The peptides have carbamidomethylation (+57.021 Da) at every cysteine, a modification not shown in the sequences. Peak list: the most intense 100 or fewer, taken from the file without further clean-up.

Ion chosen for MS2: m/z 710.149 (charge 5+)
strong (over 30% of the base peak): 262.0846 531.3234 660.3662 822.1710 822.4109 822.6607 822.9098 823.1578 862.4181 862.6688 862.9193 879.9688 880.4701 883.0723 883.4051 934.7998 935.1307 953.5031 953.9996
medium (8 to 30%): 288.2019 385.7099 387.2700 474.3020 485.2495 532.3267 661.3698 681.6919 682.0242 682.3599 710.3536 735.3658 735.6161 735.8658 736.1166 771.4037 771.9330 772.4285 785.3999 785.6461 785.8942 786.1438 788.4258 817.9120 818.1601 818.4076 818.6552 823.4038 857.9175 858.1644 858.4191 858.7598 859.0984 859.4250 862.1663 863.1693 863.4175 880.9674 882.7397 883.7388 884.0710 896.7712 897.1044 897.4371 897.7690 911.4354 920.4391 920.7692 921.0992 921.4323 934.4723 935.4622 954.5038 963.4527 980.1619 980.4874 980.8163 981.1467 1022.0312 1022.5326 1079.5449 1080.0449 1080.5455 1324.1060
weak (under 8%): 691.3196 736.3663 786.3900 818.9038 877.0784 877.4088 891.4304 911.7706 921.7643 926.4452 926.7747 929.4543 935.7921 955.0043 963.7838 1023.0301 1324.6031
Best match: TCFSLHLDGNMLDHFSELRSVEGLQEGSVLR - 99%
PTMs: only the fixed ones; Formula: C152H240N44O50S2; Calculated monoisotopic mass: 3545.7031 Da; Matched intensity: 50%; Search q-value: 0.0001; Source protein: Clustered mitochondria protein homolog (Cluh, Q5SW19); Neutral mass: 3545.709 Da; Order taken from the database: T1-C2, F3-L5, G9-L12, S16-E17, L18-G23, L30-R31
Fragment matches: 262.0846 -> b2, 288.2019 -> y2, 385.7099 -> y7-H2O++, 387.2700 -> y3, 474.3020 -> y4, 485.2495 -> internal-FSLH, 531.3234 -> y5, 532.3267 -> y5 isotope, 660.3662 -> y6, 661.3698 -> y6 isotope, 681.6919 -> y18+++, 682.0242 -> y18+++ isotope, 682.3599 -> y18+++ 2nd isotope, 771.4037 -> y7-NH3, 771.9330 -> y14++, 772.4285 -> y14++ isotope, 788.4258 -> y7, 858.4191 -> y23+++, 858.7598 -> y23+++ isotope, 859.0984 -> y23+++ 2nd isotope, 879.9688 -> y16++, 880.4701 -> y16++ isotope, 880.9674 -> y16++ 2nd isotope, 882.7397 -> b23+++, 883.0723 -> b23+++ isotope, 883.4051 -> b23+++ 2nd isotope, 883.7388 -> b23+++ 3rd isotope, 896.7712 -> y24+++, 897.1044 -> y24+++ isotope, 897.4371 -> y24+++ 2nd isotope, 897.7690 -> y24+++ 3rd isotope, 920.4391 -> b24+++, 920.7692 -> b24+++ isotope, 921.0992 -> b24+++ 2nd isotope, 921.4323 -> b24+++ 3rd isotope, 934.4723 -> y25+++, 934.7998 -> y25+++ isotope, 935.1307 -> y25+++ 2nd isotope, 935.4622 -> y25+++ 3rd isotope, 953.5031 -> y17++, 953.9996 -> y17++ isotope, 954.5038 -> y17++ 2nd isotope, 955.0043 -> y17++ 3rd isotope, 980.1619 -> y26+++, 1022.0312 -> y18++, 1022.5326 -> y18++ isotope, 1023.0301 -> y18++ 2nd isotope, 1079.5449 -> y19++, 1080.0449 -> y19++ isotope, 1080.5455 -> y19++ 2nd isotope

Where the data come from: The study covers Homo sapiens and Mus musculus. The protein sample was treated with trypsin for digestion. Instrument: Q Exactive.